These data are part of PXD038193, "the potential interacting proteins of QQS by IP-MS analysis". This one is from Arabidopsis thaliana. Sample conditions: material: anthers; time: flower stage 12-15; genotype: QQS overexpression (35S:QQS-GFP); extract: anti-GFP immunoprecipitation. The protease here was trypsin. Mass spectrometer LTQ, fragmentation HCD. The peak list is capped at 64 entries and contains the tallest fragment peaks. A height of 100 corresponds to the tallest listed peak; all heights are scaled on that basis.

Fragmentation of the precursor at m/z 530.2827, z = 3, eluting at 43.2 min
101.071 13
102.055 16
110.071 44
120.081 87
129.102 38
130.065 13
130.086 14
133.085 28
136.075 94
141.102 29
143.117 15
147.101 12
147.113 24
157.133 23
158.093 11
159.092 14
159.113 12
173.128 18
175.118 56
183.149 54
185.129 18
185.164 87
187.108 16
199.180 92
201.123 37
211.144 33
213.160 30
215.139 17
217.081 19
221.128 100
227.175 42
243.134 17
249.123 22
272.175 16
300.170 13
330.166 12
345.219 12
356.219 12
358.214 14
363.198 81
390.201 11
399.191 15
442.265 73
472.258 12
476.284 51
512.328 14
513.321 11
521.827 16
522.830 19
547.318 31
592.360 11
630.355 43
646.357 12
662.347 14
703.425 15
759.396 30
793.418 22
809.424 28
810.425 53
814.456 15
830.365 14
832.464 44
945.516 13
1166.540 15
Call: VIPIFNENDAISTR [99%]
Modified residues: none
Molecular formula: C70H113N19O23
Calculated monoisotopic mass: 1587.8257 Da
Explained intensity: 27%
Backbone bonds with an ion: 7 of 13
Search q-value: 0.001
Neutral mass: 1587.826 Da
Matched peaks: 185.164 = a(2), 120.081 = imm F, 363.198 = y(3), 175.118 = y(1), 476.284 = y(4), 547.318 = y(5), 213.160 = b(2), 102.055 = imm E, 1166.540 = y(10), 358.214 = internal PIF, 662.347 = y(6), 472.258 = internal PIFN, 158.093 = y(1)-NH3